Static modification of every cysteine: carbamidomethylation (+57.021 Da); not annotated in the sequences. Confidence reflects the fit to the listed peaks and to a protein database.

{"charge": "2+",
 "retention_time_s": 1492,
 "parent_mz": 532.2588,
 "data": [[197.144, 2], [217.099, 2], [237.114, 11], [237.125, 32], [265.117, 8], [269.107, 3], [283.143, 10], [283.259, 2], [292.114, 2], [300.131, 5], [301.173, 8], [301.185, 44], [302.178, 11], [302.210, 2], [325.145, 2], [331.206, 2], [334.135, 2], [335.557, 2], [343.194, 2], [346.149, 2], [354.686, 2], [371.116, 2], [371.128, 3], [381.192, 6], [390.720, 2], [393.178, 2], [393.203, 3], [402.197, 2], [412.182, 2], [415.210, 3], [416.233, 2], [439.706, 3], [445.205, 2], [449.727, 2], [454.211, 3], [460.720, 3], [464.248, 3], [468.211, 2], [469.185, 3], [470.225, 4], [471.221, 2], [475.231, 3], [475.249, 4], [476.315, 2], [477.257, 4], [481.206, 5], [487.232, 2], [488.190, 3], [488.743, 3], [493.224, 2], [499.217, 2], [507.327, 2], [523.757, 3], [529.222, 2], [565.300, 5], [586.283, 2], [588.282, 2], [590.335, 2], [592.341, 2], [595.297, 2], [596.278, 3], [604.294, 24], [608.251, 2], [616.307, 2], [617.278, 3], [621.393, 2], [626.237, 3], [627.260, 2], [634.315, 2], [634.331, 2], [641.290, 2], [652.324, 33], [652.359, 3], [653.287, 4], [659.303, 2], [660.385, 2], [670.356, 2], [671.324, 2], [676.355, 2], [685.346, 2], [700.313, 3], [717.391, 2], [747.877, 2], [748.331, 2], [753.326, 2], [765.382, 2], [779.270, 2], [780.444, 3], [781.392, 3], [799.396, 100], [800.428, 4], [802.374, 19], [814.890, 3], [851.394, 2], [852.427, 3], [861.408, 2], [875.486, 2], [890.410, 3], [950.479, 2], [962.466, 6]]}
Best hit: TYFSTYPGK [0.99]
Mods: none | Elemental formula: C51H70N10O15 | Theoretical neutral mass: 1062.5022 Da | Matched intensity: 47% | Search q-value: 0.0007 | From protein: Acetyl-coenzyme A synthetase (acsA, Q9A2I0) | Species: Caulobacter vibrioides | Neutral mass: 1062.503 Da
Fragment matches: 301.185 = y3, 464.248 = y4, 565.300 = y5, 652.324 = y6, 799.396 = y7, 962.466 = y8, 265.117 = b2, 412.182 = b3, 499.217 = b4, 634.315 = y6-H2O, 781.392 = y7-H2O, 481.206 = b4-H2O, 237.125 = a2, 471.221 = a4

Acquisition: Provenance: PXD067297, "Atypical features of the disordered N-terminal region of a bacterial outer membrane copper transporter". Source species: Caulobacter vibrioides NA1000. The protease used was trypsin. The mass spectrometer was timsTOF Pro.